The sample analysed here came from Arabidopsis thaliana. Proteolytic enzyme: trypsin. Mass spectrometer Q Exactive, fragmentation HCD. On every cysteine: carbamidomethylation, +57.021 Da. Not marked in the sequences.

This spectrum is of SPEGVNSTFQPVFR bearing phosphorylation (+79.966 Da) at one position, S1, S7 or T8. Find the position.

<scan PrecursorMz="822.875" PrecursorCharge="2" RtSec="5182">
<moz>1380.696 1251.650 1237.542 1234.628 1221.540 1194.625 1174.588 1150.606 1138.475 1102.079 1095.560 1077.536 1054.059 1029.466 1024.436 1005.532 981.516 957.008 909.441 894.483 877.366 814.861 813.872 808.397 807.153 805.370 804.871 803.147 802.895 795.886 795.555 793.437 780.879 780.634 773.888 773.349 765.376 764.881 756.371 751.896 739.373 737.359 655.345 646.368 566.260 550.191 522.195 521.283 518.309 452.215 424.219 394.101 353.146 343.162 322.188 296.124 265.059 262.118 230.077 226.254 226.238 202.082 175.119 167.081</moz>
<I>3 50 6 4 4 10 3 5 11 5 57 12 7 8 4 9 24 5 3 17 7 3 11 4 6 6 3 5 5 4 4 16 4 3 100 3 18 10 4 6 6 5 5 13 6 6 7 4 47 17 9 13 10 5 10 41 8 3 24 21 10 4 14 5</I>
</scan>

Position of the modification: S1. Written out: S[Phospho]PEGVNSTFQPVFR. Judged by y8 at 981.516, y9 at 1095.560 and y11 at 1251.650, the fit is to S1 and not to S7. Evidence: y8 at 981.516, y9 at 1095.560 and y11 at 1251.650. Fits S1. Does not fit T8.

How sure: 0.99
Ion assignments:
* 167.08 = b2-H3PO4
* 175.12 = y1
* 202.08 = internal NS
* 265.06 = b2
* 296.12 = b3-H3PO4
* 322.19 = y2
* 353.15 = b4-H3PO4
* 394.10 = b3
* 452.22 = b5-H3PO4
* 518.31 = y4
* 522.20 = a5
* 550.19 = b5
* 566.26 = b6-H3PO4
* 646.37 = y5
* 739.37 = y13++
* 773.89 = p-H3PO4++
* 793.44 = y6
* 813.87 = p-H2O++
* 894.48 = y7
* 981.52 = y8
* 1029.47 = b10-H3PO4
* 1095.56 = y9
* 1194.63 = y10
* 1234.63 = y11-NH3
* 1251.65 = y11
* 1380.70 = y12